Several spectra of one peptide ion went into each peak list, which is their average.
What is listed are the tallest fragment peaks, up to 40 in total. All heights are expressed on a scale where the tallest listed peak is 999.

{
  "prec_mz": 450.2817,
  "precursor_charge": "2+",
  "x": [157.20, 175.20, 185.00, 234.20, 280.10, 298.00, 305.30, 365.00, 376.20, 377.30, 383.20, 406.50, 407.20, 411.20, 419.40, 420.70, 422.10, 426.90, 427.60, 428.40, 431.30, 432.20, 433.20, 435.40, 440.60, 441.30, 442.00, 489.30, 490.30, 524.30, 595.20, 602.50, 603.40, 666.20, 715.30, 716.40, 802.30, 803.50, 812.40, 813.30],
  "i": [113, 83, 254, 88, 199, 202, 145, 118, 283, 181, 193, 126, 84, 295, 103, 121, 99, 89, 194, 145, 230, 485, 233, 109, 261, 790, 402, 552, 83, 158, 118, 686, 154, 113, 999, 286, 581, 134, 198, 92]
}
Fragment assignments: 234.20 (y(2) +SK), 305.30 (y(3) +A), 376.20 (y(4) +A), 489.30 (y(5) +L), 602.50 (y(6) +I), 715.30 (y(7) +L), 802.30 (y(8) +S), 185.00 (b(2) +PS), 298.00 (b(3) +L), 411.20 (b(4) +I), 524.30 (b(5) +L), 595.20 (b(6) +A), 666.20 (b(7) +A), 280.10 (b(3)-H2O), 157.20 (a(2)), 441.30 (parent-H2O++), 490.30 (y(5) isotope), 603.40 (y(6) isotope), 716.40 (y(7) isotope)
Peptide candidates:
1) PSLILAASK, 99%
Theoretical neutral mass: 898.5488 Da; From protein: Transaldolase (tal1, O42700); Position in protein: 36-44; Organism: Schizosaccharomyces pombe; Residues whose order the peaks leave open: S8-K9

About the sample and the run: Source species: Schizosaccharomyces pombe. The method of fragmentation was CID. Fragments were measured at unit resolution, so match them within 0.5 m/z.